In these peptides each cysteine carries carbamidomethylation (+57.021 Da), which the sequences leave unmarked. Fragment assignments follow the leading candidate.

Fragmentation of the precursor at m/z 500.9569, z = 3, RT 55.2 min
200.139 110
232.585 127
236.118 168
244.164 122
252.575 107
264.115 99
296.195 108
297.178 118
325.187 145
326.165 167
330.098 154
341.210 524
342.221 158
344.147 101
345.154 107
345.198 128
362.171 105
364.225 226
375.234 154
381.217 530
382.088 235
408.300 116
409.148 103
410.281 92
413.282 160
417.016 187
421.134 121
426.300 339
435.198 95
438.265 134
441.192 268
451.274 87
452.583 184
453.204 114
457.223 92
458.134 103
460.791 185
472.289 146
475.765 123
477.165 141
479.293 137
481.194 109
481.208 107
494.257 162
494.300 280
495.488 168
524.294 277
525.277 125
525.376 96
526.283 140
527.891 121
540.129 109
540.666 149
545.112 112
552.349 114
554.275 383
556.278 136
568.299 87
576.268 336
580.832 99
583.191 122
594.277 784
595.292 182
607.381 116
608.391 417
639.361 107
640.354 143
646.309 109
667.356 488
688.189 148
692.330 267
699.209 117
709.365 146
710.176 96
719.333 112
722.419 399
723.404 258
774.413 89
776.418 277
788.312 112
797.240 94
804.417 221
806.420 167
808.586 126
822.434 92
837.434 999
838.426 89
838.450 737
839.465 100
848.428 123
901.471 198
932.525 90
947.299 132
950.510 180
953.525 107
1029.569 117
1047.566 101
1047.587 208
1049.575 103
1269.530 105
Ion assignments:
mz,ion
244.164,y(2) +PK
381.217,y(3) +H
494.300,y(4) +I
607.381,y(5) +I
722.419,y(6) +D
837.434,y(7) +N(+0.98)
950.510,y(8) +I
475.765,y(8)++
1047.587,y(9) +P
524.294,y(9)++
580.832,y(10)++ +I
341.210,b(3) +LLN
932.525,y(8)-H2O
1029.569,y(9)-H2O
Candidate peptides:
#1 LLNIPIN(+0.98)DIIHPK, probability 0.98
PTMs: deamidation on N7
Formula: C70H117N17O19
Error: -14.8 ppm
Intensity explained: 22%
Cleavages seen: 9 of 12
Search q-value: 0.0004
Measured neutral mass: 1499.849 Da
Order taken from the database: L1-N3, P12-K13

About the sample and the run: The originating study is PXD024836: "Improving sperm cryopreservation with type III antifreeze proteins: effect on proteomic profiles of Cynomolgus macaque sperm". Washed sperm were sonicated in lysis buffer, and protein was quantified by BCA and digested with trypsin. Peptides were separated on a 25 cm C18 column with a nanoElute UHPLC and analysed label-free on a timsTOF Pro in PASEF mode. Recorded for this sample: organism: Macaca fascicularis; material: sperm. Digest: trypsin. Analysis was carried out on timsTOF Pro.